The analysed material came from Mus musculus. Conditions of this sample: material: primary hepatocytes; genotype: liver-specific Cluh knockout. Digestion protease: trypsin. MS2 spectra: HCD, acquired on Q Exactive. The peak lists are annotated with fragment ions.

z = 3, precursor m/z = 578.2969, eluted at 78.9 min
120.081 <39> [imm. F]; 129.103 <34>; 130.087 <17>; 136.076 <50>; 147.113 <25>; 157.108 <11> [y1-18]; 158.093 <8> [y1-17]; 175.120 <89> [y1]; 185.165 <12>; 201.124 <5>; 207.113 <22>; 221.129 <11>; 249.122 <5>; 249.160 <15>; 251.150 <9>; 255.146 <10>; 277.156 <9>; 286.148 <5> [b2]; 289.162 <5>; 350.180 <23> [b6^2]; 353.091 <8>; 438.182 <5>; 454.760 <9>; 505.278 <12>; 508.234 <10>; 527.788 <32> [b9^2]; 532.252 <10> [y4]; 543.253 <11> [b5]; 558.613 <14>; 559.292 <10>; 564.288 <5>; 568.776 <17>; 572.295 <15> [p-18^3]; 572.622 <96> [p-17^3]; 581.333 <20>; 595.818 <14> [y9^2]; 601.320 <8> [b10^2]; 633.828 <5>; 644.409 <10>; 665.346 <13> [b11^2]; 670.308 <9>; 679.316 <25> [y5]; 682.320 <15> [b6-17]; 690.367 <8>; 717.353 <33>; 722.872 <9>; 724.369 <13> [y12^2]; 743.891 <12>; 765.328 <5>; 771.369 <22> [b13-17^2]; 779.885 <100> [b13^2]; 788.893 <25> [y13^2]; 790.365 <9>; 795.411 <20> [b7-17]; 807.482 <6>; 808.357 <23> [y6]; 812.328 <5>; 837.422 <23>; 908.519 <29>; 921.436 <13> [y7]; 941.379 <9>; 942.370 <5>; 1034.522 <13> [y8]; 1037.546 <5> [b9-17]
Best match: REGAERLLEFQNDR [very high]
Theoretical neutral mass: 1731.8652 Da
Precursor error: +2.1 ppm
Explained intensity: 56%
Bond coverage: 10 of 13